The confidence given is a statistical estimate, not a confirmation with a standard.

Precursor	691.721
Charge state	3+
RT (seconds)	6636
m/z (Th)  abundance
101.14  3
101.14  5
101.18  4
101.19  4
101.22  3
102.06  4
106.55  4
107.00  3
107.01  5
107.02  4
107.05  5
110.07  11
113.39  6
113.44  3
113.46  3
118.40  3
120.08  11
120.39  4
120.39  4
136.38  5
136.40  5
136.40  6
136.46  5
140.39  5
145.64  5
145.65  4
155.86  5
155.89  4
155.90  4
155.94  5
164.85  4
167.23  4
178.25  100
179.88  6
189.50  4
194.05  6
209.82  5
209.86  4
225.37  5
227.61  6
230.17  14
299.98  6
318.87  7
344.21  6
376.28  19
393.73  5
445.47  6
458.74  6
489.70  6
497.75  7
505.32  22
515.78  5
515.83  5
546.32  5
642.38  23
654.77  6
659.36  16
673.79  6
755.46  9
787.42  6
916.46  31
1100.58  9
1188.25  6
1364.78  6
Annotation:
376.28 y1 +K(tmt)
505.32 y2 +E
642.38 y3 +H
755.46 y4 +L
344.21 b1 +(tmt)-N
659.36 b4 +SID
787.42 b5 +Q
916.46 b6 +E
1100.58 b8 +LA
102.06 imm. E
110.07 imm. H
120.08 imm. F
230.17 whole tag
Shortlist: {"(tmt)-NSIDQELAAFLHEK(tmt)": 0.99}
PTMs: a TMT 6/10/11-plex tag on the N-terminus and a TMT 6/10/11-plex tag on K14 | Elemental formula: C87[13C]8H151N21[15N]2O28 | Intensity explained: 35% | Cleavage: one end was not made by the enzyme | Order not shown by the fragments: S2-D4, L7-A8, A9-F10

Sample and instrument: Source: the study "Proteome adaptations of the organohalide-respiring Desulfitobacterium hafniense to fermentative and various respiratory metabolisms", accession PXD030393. The sample originates from Desulfitobacterium hafniense DCB-2. Sample conditions: strain: DCB-2; material: cells; extract: OFF-Gel peptide fraction; fraction: 03. Cleavage enzyme: trypsin. Instrument and fragmentation method: Orbitrap Fusion Lumos, HCD.